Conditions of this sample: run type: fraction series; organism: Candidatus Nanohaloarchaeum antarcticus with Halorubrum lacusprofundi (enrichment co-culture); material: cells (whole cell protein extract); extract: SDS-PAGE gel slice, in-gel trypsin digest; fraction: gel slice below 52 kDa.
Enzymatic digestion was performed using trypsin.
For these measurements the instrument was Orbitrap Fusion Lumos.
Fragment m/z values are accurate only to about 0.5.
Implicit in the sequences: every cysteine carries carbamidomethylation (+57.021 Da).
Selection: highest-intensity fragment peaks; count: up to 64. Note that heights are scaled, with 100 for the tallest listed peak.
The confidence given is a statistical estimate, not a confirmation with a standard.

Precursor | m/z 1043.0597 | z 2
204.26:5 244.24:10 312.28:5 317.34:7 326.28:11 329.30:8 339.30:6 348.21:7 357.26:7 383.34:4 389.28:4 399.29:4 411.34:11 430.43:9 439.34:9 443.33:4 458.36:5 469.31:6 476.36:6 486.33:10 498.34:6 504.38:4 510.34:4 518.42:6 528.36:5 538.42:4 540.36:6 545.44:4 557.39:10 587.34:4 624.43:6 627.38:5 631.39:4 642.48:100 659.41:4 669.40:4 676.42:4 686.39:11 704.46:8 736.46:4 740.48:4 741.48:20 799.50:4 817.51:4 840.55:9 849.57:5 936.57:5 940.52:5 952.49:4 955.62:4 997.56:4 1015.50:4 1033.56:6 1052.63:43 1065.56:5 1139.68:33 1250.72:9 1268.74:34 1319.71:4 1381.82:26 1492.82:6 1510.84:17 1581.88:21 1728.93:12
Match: SVGLFAEIESPDVVPDLIGK [confident]
Modifications: none | Calculated mass: 2084.1041 Da | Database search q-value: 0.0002 | Neutral mass: 2084.105 Da | Order not shown by the fragments: S1-G3, G19-K20
Peak identities:
* 204.26 = y2
* 244.24 = b3
* 317.34 = y3
* 329.30 = a4
* 339.30 = b4-H2O
* 357.26 = b4
* 430.43 = y4
* 476.36 = a5
* 486.33 = b5-H2O
* 504.38 = b5
* 528.36 = y5-NH3
* 545.44 = y5
* 557.39 = b6-H2O
* 624.43 = y6-H2O
* 642.48 = y6
* 676.42 = a7
* 686.39 = b7-H2O
* 704.46 = b7
* 741.48 = y7
* 799.50 = b8-H2O
* 817.51 = b8
* 840.55 = y8
* 955.62 = y9
* 1015.50 = b10-H2O
* 1033.56 = b10
* 1052.63 = y10
* 1139.68 = y11
* 1250.72 = y12-H2O
* 1268.74 = y12
* 1381.82 = y13
* 1492.82 = y14-H2O
* 1510.84 = y14
* 1581.88 = y15
* 1728.93 = y16